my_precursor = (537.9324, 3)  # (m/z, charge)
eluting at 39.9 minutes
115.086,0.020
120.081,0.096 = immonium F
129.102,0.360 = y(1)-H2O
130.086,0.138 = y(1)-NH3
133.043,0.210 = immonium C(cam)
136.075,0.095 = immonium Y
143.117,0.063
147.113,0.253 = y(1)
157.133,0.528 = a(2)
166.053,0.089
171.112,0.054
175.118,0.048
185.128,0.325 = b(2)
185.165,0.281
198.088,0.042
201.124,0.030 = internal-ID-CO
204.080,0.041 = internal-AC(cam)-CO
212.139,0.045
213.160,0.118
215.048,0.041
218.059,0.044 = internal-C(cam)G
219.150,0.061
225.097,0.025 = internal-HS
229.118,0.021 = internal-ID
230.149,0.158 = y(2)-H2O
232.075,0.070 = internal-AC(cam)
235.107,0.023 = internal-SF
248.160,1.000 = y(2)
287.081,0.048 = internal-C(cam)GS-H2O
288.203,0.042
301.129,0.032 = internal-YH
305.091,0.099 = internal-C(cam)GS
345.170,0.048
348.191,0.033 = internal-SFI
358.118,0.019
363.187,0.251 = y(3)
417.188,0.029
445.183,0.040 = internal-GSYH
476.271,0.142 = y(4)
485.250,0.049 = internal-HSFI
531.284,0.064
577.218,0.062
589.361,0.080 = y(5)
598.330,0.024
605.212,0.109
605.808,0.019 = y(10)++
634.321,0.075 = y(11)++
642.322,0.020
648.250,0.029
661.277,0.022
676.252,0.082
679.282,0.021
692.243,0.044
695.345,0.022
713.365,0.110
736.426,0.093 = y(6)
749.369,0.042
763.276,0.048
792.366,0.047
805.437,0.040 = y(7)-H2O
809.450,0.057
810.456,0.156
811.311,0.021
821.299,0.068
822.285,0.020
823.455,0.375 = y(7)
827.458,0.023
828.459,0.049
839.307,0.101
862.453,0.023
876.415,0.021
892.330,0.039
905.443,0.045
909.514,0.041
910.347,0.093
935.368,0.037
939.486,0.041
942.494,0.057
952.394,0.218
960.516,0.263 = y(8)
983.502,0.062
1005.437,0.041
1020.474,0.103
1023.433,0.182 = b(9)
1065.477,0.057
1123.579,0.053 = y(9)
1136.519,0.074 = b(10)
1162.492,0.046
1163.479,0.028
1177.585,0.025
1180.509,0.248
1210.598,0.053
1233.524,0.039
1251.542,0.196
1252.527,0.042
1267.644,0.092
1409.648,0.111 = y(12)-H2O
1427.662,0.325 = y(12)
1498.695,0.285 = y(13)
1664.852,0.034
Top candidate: IAC(cam)GSYHSFIIDTK (confident)
PTMs: carbamidomethylation on C3
Formula: C72H110N18O22S
Calculated monoisotopic mass: 1610.7763 Da
Matched intensity: 61%
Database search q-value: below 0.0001
Protein: RCC1-like domain-containing protein (SMACR_00722, A0A8S9A1E7)
Order taken from the database: none

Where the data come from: The specimen is from Sordaria macrospora. Sample conditions: strain: R19027 (wild type); genotype: wild type; genome: PRJNA391581; material: mycelium; time: 7 days; medium: BMM liquid medium; method: trypsin digestion, pH 8. The sample was digested using trypsin.